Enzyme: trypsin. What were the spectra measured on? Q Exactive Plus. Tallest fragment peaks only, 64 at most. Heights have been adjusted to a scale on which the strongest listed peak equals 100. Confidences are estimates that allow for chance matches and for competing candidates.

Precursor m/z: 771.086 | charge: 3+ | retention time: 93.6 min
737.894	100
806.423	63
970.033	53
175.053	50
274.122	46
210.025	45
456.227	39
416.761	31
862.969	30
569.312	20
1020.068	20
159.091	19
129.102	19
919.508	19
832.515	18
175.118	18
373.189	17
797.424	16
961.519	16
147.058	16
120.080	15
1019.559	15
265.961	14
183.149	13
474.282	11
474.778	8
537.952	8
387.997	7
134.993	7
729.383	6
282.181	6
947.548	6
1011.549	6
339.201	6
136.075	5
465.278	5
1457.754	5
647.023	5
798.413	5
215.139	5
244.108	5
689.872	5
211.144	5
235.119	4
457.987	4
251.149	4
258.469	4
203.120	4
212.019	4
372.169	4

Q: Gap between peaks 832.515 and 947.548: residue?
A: That is a gap of 115.033, so it matches aspartate (D) (residue mass 115.027).

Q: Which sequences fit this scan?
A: [Carbamyl]-MVVTLIHPIAMDDGLRFAIR [90%]

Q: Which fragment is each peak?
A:
737.894  y(13)++
806.423  y(14)++
970.033  y(17)++
175.053  b(1)+
274.122  b(2)+
456.227  b(4)-H2O+
416.761  y(7)++
862.969  y(15)++
569.312  b(5)-H2O+
1020.068  y(18)++ isotope
919.508  y(16)++
832.515  y(7)+
175.118  y(1)+
373.189  b(3)+
797.424  y(14)-H2O++
961.519  y(17)-NH3++
147.058  a(1)+
120.080  immonium F
1019.559  y(18)++
183.149  PI-CO internal
474.282  GLRF internal
729.383  y(13)-NH3++
282.181  PIA internal
947.548  y(8)+
465.278  TLIH internal
1457.754  y(13)-NH3+
647.023  y(17)+++
215.139  TL internal
211.144  PI internal
235.119  HP internal
251.149  IH internal